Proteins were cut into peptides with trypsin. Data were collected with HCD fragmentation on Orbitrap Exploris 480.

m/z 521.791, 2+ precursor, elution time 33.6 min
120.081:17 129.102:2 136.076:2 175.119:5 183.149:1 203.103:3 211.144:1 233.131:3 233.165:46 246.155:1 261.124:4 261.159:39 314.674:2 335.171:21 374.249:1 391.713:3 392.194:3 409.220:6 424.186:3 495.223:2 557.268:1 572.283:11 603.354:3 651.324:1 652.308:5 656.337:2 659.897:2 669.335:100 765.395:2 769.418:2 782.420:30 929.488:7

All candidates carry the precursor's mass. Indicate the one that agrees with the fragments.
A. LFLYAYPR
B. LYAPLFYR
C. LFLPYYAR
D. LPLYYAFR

C
The b and y ion matches total 8 for A, 2 for B, 10 for C and 3 for D.

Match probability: 0.99
Fragment assignments: {"120.081": "imm(F)", "136.076": "imm(Y)", "175.119": "y1", "183.149": "internal LP-CO", "211.144": "internal LP", "233.131": "internal PY-CO", "233.165": "a2", "246.155": "y2", "261.124": "internal PY", "261.159": "b2", "335.171": "y5^2", "391.713": "y6^2", "392.194": "y3-NH3", "409.220": "y3", "424.186": "internal PYY", "495.223": "internal PYYA", "572.283": "y4", "652.308": "y5-NH3", "669.335": "y5", "765.395": "y6-NH3", "782.420": "y6", "929.488": "y7"}